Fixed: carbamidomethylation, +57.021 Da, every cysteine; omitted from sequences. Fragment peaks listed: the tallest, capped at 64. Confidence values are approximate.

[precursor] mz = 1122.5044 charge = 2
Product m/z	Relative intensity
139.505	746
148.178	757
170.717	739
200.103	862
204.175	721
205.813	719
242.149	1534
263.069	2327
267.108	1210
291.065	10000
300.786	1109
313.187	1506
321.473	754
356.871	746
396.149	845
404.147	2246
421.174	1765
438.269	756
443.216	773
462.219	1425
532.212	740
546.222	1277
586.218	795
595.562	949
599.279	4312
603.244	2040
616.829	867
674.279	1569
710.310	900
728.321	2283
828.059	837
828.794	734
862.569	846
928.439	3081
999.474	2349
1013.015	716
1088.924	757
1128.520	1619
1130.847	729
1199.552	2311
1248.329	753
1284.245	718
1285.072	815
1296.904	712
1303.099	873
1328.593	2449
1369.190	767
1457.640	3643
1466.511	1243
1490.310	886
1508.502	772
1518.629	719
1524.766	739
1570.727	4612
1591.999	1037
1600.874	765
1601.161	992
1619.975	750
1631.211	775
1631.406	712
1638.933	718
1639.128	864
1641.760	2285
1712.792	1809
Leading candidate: CELQ(deam)AALEEAEASLEHEEGK (prob. 50%); CEIQ(deam)AALEEAEASLEHEEGK (prob. 50%)
Observed mass: 2242.994 Da
Marked peaks (first sequence): 267.11 -> internal EH, 396.15 -> internal EHE, 443.22 -> internal ELQ(deam)A, 462.22 -> y4, 532.21 -> b4, 586.22 -> b5-NH3, 599.28 -> y5, 603.24 -> b5, 674.28 -> b6, 710.31 -> y6-H2O, 728.32 -> y6, 928.44 -> y8, 999.47 -> y9, 1128.52 -> y10, 1199.55 -> y11, 1328.59 -> y12, 1457.64 -> y13, 1570.73 -> y14, 1641.76 -> y15, 1712.79 -> y16

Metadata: Sample species: Homo sapiens. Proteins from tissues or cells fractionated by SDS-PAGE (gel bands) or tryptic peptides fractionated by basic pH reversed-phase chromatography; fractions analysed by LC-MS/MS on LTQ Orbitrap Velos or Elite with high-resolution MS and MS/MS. The sample: clinical group: histologically normal; time: adult; material: esophagus; extract: basic reversed-phase peptide fractionation; method: basic reversed-phase fractionation, LTQ Orbitrap Elite; fraction: 11. Cleaved with trypsin. Dissociation method: HCD.